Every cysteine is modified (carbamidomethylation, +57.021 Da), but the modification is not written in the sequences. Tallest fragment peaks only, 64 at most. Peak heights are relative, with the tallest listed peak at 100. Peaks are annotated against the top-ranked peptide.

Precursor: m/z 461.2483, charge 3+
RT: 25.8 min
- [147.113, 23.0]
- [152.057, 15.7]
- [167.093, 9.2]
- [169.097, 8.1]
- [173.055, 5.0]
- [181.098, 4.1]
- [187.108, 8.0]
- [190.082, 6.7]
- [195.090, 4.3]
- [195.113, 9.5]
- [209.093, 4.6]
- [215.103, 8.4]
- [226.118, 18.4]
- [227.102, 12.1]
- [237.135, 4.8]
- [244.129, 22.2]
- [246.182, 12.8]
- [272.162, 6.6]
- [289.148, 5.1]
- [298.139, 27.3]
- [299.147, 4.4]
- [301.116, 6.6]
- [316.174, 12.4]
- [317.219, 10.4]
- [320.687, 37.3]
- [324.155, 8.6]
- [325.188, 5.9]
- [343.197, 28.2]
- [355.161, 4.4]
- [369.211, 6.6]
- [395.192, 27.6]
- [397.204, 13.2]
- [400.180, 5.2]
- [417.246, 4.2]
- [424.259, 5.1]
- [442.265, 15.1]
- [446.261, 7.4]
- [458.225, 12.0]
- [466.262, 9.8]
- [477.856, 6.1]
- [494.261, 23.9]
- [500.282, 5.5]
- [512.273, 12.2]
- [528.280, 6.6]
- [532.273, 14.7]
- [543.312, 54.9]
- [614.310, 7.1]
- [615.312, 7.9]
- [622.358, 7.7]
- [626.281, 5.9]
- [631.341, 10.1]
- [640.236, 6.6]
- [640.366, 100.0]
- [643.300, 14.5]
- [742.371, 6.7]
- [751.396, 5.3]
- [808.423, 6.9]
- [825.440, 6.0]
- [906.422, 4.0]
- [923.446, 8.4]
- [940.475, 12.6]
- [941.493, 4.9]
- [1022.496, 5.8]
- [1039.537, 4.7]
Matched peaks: y1 = 147.113; y2 = 246.182; y3 = 317.219; y4 = 446.261; y5 = 543.312; y5^2+ = 272.162; y6 = 640.366; y6^2+ = 320.687; y8 = 825.440; y9 = 940.475; y10 = 1039.537; b2 = 215.103; b3 = 343.197; b4 = 442.265; b6 = 614.310; b7 = 742.371; y6-H2O = 622.358; y7-NH3 = 751.396; y8-NH3 = 808.423; y9-NH3 = 923.446; b3-H2O = 325.188; b4-H2O = 424.259; b6-NH3^2+ = 299.147; a2 = 187.108; int. N[Deamidated]G = 173.055; int. PP = 195.113; int. PE-H2O = 209.093; int. QP = 226.118; int. PE = 227.102; int. DK = 244.129; int. PEA = 298.139; int. N[Deamidated]GQ = 301.116; int. PPE = 324.155; int. PPEA = 395.192; int. VN[Deamidated]GQ = 400.180; int. DKVN[Deamidated] = 458.225; int. PPEAV = 494.261
Sequences that fit: {"VDKVN[Deamidated]GQPPEAVK": 0.95}
Theoretical neutral mass: 1380.7249 Da
Matched intensity: 73%
Backbone bonds with an ion: 11 of 12
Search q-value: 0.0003
From protein: Transcription termination factor Rho (rho, Q1LLG2)
Residues: 116-128
Observed mass: 1380.723 Da

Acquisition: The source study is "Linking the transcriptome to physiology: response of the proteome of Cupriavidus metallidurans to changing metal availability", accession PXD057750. Species of origin: Cupriavidus metallidurans CH34. Recorded for this sample: medium: Tris-buffered mineral salt medium with sodium gluconate. Proteolytic enzyme: trypsin. Instrument and fragmentation method: Orbitrap Exploris 480, HCD.